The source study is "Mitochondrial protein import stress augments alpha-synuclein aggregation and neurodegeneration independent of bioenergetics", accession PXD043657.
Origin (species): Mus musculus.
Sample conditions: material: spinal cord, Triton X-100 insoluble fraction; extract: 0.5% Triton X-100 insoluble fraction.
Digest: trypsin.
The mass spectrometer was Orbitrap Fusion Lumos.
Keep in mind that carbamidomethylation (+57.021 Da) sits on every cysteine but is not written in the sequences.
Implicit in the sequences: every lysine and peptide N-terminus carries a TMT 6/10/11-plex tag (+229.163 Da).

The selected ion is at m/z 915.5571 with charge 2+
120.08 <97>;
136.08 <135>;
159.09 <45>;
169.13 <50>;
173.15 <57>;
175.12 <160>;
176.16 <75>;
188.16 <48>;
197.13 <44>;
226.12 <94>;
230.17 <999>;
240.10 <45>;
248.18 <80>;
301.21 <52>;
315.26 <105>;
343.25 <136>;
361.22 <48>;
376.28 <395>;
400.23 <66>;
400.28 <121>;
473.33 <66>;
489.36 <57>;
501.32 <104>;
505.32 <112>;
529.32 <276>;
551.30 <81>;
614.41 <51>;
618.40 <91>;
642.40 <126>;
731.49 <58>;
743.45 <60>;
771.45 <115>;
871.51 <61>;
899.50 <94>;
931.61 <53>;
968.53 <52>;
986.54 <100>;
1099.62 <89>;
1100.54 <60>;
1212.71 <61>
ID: IGELEQSLLLEK
Certainty: 0.99
Modifications: only the fixed ones | Molecular formula: C77[13C]8H146N16[15N]2O25 | Matched intensity: 71% | Cleavages seen: 11 of 11 | Measured neutral mass: 1829.100 Da
Fragment assignments:
230.17: intact tag
315.26: a1
343.25: b1
376.28: y1
400.28: b2
501.32: a3
505.32: y2
529.32: b3
614.41: a4
618.40: y3
642.40: b4
731.49: y4
743.45: a5
771.45: b5
871.51: a6
899.50: b6
931.61: y6
968.53: b7-H2O
986.54: b7
1099.62: b8
1212.71: b9